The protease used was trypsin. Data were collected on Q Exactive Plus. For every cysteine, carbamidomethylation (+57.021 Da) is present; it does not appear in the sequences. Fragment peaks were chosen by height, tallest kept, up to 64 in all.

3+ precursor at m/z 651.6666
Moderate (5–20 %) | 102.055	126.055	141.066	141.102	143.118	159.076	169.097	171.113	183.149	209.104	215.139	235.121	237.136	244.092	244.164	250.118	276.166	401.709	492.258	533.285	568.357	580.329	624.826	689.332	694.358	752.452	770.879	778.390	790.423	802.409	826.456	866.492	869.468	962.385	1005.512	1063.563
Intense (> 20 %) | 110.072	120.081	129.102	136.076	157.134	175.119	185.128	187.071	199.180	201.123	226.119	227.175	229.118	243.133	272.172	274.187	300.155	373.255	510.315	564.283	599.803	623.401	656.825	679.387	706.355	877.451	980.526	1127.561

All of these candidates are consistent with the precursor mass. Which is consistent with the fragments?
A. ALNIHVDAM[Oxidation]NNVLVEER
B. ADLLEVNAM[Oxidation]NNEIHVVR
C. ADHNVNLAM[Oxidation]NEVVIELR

B - ADLLEVNAM[Oxidation]NNEIHVVR. The counts of b and y ions that match are 2 for A, 14 for B and 2 for C.

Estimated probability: 99%
Assignments:
- 175.119: y1
- 274.187: y2
- 373.255: y3
- 510.315: y4
- 623.401: y5
- 980.526: y8
- 1127.561: y9
- 564.283: y9(2+)
- 599.803: y10(2+)
- 656.825: y11(2+)
- 706.355: y12(2+)
- 770.879: y13(2+)
- 187.071: b2
- 300.155: b3
- 1063.563: y9-CH4SO
- 624.826: y11-CH4SO(2+)
- 159.076: a2
- 199.180: int. LL-CO
- 201.123: int. DL-CO
- 215.139: int. LE-CO
- 227.175: int. LL
- 229.118: int. DL
- 237.136: int. HV
- 243.133: int. LE
- 244.092: int. NE
- 102.055: imm E
- 110.072: imm H
Apparently also in the isolation window: AIIQSGSIFNPR, charge 2, m/z 651.86; its peaks: b2 185.128, y2 272.172, y4 533.285, y7 790.423, y8 877.451, y9 1005.512